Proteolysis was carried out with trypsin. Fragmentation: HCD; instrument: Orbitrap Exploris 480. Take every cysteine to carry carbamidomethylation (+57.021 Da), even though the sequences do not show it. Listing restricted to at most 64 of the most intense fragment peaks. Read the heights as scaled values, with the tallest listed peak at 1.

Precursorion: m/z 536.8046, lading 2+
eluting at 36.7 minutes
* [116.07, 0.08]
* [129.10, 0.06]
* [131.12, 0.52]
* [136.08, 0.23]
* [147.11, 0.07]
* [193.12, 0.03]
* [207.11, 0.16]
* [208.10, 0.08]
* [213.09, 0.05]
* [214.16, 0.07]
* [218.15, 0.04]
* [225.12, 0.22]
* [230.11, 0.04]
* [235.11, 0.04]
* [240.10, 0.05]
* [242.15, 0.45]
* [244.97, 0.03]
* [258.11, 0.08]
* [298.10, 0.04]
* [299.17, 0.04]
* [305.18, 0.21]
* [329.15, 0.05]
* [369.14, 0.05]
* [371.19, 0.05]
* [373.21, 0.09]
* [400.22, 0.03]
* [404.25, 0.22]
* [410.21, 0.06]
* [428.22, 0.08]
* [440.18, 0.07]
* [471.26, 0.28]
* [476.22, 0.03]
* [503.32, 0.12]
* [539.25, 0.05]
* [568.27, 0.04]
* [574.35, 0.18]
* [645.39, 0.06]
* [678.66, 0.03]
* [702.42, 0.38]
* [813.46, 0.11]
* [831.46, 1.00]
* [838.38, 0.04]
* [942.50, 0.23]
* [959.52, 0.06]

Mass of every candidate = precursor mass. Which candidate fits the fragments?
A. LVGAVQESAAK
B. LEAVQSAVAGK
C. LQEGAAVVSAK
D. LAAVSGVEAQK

C, peptide LQEGAAVVSAK. Tally of matched b and y ions: 3 for A, 2 for B, 13 for C and 2 for D.

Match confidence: 0.99
What each peak is: y1-H2O+ (129.10) | y1+ (147.11) | a2+ (214.16) | y2+ (218.15) | b2-NH3+ (225.12) | internal QE-CO (230.11) | internal QE-H2O (240.10) | b2+ (242.15) | internal QE (258.11) | internal GAAV (299.17) | y3+ (305.18) | internal EGAA (329.15) | b3+ (371.19) | a4+ (400.22) | y4+ (404.25) | b4-H2O+ (410.21) | b4+ (428.22) | y10-H2O++ (471.26) | y5+ (503.32) | y6+ (574.35) | y7+ (645.39) | y8+ (702.42) | y9-H2O+ (813.46) | y9+ (831.46) | y10-NH3+ (942.50) | y10+ (959.52)